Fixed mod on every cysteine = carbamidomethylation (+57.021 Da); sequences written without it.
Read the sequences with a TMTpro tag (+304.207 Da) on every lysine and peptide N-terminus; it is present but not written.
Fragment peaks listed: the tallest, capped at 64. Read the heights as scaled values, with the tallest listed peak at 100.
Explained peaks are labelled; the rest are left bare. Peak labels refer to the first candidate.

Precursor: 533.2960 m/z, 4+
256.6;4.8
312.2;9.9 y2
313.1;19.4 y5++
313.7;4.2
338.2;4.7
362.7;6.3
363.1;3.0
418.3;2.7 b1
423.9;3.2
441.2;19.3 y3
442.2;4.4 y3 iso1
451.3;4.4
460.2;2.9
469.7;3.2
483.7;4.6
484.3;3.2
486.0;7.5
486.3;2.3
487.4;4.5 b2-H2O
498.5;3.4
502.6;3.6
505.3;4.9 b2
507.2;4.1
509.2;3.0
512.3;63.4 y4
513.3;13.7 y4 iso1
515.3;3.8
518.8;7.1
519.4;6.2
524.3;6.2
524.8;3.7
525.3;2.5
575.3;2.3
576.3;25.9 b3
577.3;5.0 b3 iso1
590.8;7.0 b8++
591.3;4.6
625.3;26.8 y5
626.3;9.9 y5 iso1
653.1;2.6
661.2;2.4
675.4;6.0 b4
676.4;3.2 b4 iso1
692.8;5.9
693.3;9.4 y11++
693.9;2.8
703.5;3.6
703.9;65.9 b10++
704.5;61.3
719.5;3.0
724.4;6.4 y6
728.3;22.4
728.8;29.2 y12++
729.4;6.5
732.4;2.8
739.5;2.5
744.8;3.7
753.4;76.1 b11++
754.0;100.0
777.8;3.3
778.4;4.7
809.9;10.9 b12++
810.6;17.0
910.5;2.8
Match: LSAVADRYPEVIAEHR
Chance of being right: 99%
Mods: only the fixed ones
Molecular formula: C88[13C]7H153N25[15N]2O28
Theoretical neutral mass: 2129.1554 Da
Intensity explained: 55%
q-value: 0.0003
From protein: Acetylornithine aminotransferase (KY5_0298c, A0A291Q1E7)
Location: 326-341
Species: Streptomyces formicae
Measured neutral mass: 2129.155 Da
Residues whose order the peaks leave open: D6-Y8, P9-E10, H15-R16

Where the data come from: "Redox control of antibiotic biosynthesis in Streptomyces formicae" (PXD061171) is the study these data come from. The sample was sourced from Streptomyces formicae. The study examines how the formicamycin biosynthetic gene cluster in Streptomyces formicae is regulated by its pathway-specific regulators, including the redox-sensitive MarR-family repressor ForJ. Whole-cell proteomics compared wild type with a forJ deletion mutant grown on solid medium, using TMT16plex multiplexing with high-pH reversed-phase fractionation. The enzyme used for digestion was trypsin. Instrument and fragmentation method: Orbitrap Eclipse, CID. Fragment m/z values are accurate only to about 0.5.